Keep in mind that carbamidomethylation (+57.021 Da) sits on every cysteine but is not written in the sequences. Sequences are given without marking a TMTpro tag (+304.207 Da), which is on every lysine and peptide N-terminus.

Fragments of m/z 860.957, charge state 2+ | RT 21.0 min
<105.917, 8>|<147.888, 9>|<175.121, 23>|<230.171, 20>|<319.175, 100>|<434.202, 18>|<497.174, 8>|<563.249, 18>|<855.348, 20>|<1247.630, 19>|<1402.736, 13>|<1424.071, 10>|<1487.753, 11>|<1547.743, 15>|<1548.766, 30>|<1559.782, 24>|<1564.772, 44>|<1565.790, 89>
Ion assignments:
175.12  y(1)
319.18  y(3)
434.20  y(4)
563.25  y(5)
855.35  y(7)
1402.74  b(6)
Putative peptide: KEYEEDGSR
Confidence: 99%
Other contenders: -
Theoretical neutral mass: 1719.8925 Da; From protein: Beta-centractin (Actr1b, Q8R5C5); Location: 361-369; Protein's organism: Mus musculus

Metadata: Sample organism: Mus musculus. The sample: material: medial prefrontal cortex. The protein sample was treated with trypsin for digestion. MS used: Orbitrap Fusion Lumos.